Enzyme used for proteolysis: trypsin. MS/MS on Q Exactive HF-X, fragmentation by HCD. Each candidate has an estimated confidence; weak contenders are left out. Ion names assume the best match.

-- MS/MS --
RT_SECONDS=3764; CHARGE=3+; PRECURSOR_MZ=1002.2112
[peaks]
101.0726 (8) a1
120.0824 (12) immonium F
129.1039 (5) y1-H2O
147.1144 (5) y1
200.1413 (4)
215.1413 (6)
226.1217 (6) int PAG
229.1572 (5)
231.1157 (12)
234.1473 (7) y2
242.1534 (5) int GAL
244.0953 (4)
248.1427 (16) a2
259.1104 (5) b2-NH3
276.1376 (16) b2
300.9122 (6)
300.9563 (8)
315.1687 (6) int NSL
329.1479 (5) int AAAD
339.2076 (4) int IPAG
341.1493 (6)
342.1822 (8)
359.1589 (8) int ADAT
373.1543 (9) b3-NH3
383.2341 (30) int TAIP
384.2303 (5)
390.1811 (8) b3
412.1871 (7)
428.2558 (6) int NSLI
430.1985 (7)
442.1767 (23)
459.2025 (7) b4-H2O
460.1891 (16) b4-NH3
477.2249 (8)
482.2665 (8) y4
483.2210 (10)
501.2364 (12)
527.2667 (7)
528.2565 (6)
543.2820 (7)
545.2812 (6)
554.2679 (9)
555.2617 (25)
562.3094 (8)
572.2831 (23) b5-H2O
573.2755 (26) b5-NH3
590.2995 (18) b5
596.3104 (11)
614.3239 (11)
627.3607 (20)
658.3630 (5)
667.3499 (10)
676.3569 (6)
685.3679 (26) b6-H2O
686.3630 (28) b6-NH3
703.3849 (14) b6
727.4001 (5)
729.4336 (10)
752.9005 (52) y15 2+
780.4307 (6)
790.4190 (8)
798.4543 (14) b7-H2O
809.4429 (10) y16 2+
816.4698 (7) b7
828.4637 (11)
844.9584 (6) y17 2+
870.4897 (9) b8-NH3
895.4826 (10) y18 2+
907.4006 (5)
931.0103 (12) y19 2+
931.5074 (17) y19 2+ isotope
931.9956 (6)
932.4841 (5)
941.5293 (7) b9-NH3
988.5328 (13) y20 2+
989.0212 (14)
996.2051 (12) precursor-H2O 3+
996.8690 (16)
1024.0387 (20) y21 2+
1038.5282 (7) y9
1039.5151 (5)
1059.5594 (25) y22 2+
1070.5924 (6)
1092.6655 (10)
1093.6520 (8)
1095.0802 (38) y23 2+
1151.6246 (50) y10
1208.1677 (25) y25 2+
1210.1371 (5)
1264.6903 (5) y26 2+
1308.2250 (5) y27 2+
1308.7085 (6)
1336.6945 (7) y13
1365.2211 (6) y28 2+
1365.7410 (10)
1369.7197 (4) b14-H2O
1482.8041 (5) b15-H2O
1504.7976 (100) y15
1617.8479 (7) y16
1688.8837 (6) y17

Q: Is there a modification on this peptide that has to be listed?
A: No, none to report.

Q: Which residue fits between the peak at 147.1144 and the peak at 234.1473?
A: They sit 87.0329 apart, and that matches serine (S) (residue mass 87.0320).

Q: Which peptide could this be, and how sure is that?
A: QFNSLIIAAADATAIPAGGALAVDRDTFSK (confident, 99%)

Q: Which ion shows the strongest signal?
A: Assignment for m/z 1504.7976: y15, i.e. the last 15 residues (PAGGALAVDRDTFSK), charge 1+.

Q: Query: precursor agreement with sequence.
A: The theoretical value, m/z 1002.1961, yields a relative error of +15.0 ppm.

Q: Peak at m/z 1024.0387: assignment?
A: Peak m/z 1024.0387 -> y21 2+: the last 21 residues (ADATAIPAGGALAVDRDTFSK), charge 2+.

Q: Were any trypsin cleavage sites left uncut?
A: It contains 1, located after R25.